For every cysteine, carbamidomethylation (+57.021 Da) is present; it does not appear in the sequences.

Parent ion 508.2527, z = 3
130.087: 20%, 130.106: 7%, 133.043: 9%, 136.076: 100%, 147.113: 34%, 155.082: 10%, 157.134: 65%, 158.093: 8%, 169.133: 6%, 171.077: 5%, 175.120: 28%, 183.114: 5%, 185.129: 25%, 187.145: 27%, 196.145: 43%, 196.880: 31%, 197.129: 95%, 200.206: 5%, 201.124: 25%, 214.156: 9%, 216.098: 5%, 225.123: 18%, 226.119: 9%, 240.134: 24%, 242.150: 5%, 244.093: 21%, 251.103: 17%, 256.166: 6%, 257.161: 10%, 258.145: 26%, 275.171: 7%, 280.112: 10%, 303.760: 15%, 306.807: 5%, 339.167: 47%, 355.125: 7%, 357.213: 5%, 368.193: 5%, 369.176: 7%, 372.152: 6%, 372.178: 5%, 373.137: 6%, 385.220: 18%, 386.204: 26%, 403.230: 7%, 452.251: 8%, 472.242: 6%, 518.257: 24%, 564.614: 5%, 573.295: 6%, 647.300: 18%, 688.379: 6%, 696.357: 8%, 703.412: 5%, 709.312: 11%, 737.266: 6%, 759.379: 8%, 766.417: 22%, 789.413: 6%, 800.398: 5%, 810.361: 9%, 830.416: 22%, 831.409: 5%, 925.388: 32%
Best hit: QIDLKDYEDQQK
Confidence: 99%
Elemental formula: C65H103N17O25 | Theoretical neutral mass: 1521.7311 Da | Bond coverage: 8 of 11 | Precursor neutral mass: 1521.736 Da
Peak identities:
130.087: 20% <y1-NH3>, 130.106: 7% <unknown>, 133.043: 9% <unknown>, 136.076: 100% <imm(Y)>, 147.113: 34% <y1>, 155.082: 10% <unknown>, 157.134: 65% <unknown>, 158.093: 8% <unknown>, 169.133: 6% <unknown>, 171.077: 5% <unknown>, 175.120: 28% <unknown>, 183.114: 5% <unknown>, 185.129: 25% <unknown>, 187.145: 27% <unknown>, 196.145: 43% <unknown>, 196.880: 31% <unknown>, 197.129: 95% <unknown>, 200.206: 5% <unknown>, 201.124: 25% <unknown>, 214.156: 9% <a2>, 216.098: 5% <unknown>, 225.123: 18% <b2-NH3>, 226.119: 9% <unknown>, 240.134: 24% <unknown>, 242.150: 5% <b2>, 244.093: 21% <unknown>, 251.103: 17% <unknown>, 256.166: 6% <unknown>, 257.161: 10% <y2-H2O>, 258.145: 26% <y2-NH3>, 275.171: 7% <y2>, 280.112: 10% <unknown>, 303.760: 15% <unknown>, 306.807: 5% <unknown>, 339.167: 47% <b3-H2O>, 355.125: 7% <int. EDQ-H2O>, 357.213: 5% <int. DLK>, 368.193: 5% <unknown>, 369.176: 7% <unknown>, 372.152: 6% <int. DQQ>, 372.178: 5% <unknown>, 373.137: 6% <int. EDQ>, 385.220: 18% <y3-H2O>, 386.204: 26% <y3-NH3>, 403.230: 7% <y3>, 452.251: 8% <b4-H2O>, 472.242: 6% <int. DLKD>, 518.257: 24% <y4>, 564.614: 5% <unknown>, 573.295: 6% <unknown>, 647.300: 18% <y5>, 688.379: 6% <unknown>, 696.357: 8% <b6-NH3>, 703.412: 5% <unknown>, 709.312: 11% <unknown>, 737.266: 6% <unknown>, 759.379: 8% <unknown>, 766.417: 22% <unknown>, 789.413: 6% <unknown>, 800.398: 5% <unknown>, 810.361: 9% <y6>, 830.416: 22% <unknown>, 831.409: 5% <unknown>, 925.388: 32% <y7>

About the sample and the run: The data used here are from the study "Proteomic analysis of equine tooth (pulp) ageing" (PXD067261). Derived from Equus caballus. Sample details: material: dental pulp of cheek tooth; extract: guanidine hydrochloride extract. The peptides result from digestion with trypsin. Mass spectrometer: Q Exactive HF.